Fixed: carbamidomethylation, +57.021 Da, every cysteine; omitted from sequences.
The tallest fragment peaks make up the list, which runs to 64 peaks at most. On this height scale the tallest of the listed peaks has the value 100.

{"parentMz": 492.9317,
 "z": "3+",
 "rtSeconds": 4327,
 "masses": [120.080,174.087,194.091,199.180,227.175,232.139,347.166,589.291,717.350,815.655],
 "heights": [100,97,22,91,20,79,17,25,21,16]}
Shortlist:
1. [Gln->pyro-Glu]-QHLLTNLVEVDGR [weak, 60%]
Precursor neutral mass: 1475.773 Da
Assigned peaks: 174.087 is y3^2; 232.139 is y2; 347.166 is y3

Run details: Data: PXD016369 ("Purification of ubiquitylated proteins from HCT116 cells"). The sample was taken from Homo sapiens. The study asks which proteins become ubiquitylated when human colon carcinoma cells are exposed to hyperosmotic stress. HCT116 cells were treated with 0.2 M sucrose for 0, 15 or 30 min in two biological replicate experiments, and di-Gly (ubiquitin remnant) peptides were profiled label-free. Experimental condition: strain: HCT116; material: cells; health: colon carcinoma; treatment: untreated; dose: 0 M; time: 0 min; extract: di-Gly peptide enrichment of TUBE-captured ubiquitylated proteins. Protease used: trypsin. The measurements were made on Q Exactive.